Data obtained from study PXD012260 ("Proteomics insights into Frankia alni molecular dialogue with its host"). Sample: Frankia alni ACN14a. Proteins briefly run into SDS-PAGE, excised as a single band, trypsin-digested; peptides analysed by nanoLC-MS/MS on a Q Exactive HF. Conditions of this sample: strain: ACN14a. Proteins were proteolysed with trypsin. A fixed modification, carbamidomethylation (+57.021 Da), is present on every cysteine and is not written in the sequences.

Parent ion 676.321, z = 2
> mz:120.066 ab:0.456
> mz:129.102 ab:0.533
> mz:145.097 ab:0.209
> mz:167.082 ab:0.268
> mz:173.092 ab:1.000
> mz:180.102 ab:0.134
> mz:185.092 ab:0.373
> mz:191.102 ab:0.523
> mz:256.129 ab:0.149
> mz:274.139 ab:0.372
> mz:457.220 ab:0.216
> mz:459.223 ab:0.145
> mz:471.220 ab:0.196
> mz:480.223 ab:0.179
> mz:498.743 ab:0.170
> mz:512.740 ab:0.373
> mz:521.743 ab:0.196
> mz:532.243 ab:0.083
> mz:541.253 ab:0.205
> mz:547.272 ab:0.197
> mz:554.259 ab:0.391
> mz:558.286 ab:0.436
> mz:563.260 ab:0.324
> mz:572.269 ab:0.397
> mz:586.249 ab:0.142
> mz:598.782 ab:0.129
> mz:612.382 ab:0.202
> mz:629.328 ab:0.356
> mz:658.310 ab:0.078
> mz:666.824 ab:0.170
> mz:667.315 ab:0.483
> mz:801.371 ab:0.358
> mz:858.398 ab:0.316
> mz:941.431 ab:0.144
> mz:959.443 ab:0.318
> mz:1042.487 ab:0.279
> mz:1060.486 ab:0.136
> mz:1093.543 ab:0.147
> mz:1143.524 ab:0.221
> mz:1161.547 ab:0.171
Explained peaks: 120.066 (y1), 173.092 (y2-18), 191.102 (y2), 274.139 (y3-18), 459.223 (b4), 471.220 (b10-18^2+), 480.223 (b10^2+), 521.743 (b11-18^2+), 541.253 (b5-17), 558.286 (b5), 572.269 (b12-18^2+), 629.328 (b6), 667.315 (precursor-18^2+), 801.371 (b8), 858.398 (b9), 941.431 (b10-18), 959.443 (b10), 1042.487 (b11-18), 1060.486 (b11), 1143.524 (b12-18), 1161.547 (b12)
Assignment: KTNDVAGDGTTTAT
Est. probability: 99%
Monoisotopic mass: 1350.6263 Da; Specificity: one end was not made by the enzyme